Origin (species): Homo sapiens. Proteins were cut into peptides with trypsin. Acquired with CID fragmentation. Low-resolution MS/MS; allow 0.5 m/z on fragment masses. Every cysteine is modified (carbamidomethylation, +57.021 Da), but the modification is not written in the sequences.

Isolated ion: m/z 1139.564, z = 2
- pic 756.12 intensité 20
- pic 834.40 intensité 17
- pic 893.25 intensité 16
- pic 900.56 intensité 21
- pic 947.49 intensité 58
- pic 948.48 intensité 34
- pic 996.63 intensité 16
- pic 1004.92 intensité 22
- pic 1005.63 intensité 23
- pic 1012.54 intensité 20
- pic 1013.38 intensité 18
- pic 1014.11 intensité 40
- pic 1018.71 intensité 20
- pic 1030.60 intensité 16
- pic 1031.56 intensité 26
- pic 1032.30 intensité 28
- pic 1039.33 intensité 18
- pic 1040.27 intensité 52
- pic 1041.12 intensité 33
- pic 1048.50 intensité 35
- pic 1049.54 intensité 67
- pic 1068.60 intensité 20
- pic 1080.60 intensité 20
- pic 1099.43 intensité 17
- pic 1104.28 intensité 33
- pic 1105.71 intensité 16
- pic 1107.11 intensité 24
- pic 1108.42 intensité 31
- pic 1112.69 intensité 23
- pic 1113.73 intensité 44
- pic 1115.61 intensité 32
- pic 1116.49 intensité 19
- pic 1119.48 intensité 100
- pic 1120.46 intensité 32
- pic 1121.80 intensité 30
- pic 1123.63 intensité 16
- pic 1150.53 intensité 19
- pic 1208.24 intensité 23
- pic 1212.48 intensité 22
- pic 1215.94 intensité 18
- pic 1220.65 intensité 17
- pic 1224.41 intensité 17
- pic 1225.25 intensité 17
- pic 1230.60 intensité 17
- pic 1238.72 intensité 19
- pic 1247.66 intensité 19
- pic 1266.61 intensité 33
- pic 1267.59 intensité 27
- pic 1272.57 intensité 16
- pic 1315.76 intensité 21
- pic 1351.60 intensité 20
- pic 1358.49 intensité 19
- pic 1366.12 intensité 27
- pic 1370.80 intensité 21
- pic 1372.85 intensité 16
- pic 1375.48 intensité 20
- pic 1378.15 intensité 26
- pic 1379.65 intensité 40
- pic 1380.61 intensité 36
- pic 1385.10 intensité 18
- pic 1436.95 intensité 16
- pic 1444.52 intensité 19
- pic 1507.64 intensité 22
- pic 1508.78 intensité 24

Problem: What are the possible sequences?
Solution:
* NTGREEFLTAFLQNYQLAY (confidence 0.99)

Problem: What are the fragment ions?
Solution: 834.40: b(7), 947.49: b(8), 948.48: b(8) M+1, 1012.54: y(8), 1048.50: b(9), 1119.48: b(10), 1120.46: b(10) M+1, 1230.60: y(10), 1266.61: b(11), 1267.59: b(11) M+1, 1379.65: b(12), 1380.61: b(12) M+1

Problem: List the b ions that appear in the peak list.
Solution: b7, b8, b9, b10, b11 and b12.

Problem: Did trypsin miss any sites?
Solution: No cut occurred after R4, so the count is 1.

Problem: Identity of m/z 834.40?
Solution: Peak at m/z 834.40, assigned b(7): the first 7 residues (NTGREEF), charge 1+.

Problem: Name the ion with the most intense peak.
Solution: The peak at m/z 1119.48 comes from b(10), that is, the first 10 residues (NTGREEFLTA), charge 1+.